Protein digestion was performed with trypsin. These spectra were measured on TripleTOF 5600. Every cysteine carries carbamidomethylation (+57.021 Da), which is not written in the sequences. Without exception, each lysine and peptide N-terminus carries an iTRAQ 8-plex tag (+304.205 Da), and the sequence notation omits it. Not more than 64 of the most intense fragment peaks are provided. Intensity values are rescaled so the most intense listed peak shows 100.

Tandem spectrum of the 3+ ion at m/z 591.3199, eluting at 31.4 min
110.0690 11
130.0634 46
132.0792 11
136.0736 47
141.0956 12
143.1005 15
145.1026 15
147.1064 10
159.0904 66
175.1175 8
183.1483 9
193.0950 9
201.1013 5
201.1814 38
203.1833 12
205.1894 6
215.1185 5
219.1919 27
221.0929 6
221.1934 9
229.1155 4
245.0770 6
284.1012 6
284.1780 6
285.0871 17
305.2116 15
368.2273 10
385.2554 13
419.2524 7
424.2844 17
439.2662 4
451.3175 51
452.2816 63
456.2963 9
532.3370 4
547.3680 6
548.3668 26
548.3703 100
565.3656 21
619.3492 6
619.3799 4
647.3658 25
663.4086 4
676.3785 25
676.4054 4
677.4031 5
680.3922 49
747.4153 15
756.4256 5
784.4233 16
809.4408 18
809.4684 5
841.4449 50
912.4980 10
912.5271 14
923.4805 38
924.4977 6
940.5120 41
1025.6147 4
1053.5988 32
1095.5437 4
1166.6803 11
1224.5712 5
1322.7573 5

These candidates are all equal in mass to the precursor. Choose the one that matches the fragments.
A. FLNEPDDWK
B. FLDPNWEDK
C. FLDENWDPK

Select C (FLDENWDPK). Matches among the b and y ions: 3 for A, 4 for B and 9 for C.

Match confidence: high
Peak labels: immonium W at 159.09; whole tag at 305.21; a1 at 424.28; y1 at 451.32; b1 at 452.28; y2 at 548.37; b2 at 565.37; y3 at 663.41; b3 at 680.39; b4 at 809.44; b5 at 923.48; b7 at 1224.57